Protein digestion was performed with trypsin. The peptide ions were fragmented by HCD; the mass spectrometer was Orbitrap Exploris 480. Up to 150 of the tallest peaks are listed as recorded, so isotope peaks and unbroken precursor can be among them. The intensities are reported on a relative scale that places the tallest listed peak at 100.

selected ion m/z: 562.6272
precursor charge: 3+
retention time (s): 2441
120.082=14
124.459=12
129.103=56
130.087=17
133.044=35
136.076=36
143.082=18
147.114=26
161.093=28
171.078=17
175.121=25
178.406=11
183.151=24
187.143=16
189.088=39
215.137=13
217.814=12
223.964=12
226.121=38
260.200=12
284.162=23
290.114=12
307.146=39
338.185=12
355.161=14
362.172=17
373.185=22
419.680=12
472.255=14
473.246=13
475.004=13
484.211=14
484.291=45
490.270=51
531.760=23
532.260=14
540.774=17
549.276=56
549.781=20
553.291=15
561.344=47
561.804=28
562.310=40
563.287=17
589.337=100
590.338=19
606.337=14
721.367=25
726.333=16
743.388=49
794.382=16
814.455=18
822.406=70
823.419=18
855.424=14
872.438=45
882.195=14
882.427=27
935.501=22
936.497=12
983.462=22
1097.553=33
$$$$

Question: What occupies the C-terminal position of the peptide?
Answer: Residue: lysine (K).

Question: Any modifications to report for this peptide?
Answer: Yes. Modification entry: carbamidomethylation on C9.

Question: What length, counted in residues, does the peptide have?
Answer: Residue count: 14.

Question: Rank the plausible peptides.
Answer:
- KFDVVPQEC[Carbamidomethyl]VSHIK	99%

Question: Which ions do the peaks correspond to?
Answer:
m/z 120.082: imm(F)
m/z 129.103: y1-H2O
m/z 130.087: y1-NH3
m/z 133.044: imm(C(cam))
m/z 147.114: y1
m/z 260.200: y2
m/z 338.185: SHI internal
m/z 355.161: PQE internal
m/z 362.172: FDV internal
m/z 373.185: b3-H2O
m/z 472.255: b8(2+)
m/z 473.246: b4-NH3
m/z 484.291: y4
m/z 490.270: b4
m/z 540.774: y9-NH3(2+)
m/z 549.276: y9(2+)
m/z 549.781: y9(2+) iso1
m/z 561.344: a5
m/z 589.337: b5
m/z 590.338: b5 iso1
m/z 743.388: y6
m/z 814.455: b7
m/z 855.424: y7-NH3
m/z 872.438: y7
m/z 983.462: y8-NH3
m/z 1097.553: y9

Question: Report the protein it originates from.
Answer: (thale cress) hypothetical protein (AXX17_At1g03340, A0A178WEF3), residues 69 to 82.

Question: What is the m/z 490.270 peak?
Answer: The ion b4 gives the peak at m/z 490.270; it corresponds to the first 4 residues (KFDV), charge 1+.

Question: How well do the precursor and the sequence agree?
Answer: The m/z should be 562.6275 in theory, so the error is -0.5 ppm.

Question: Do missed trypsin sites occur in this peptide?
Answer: Total missed: 1 (after K1).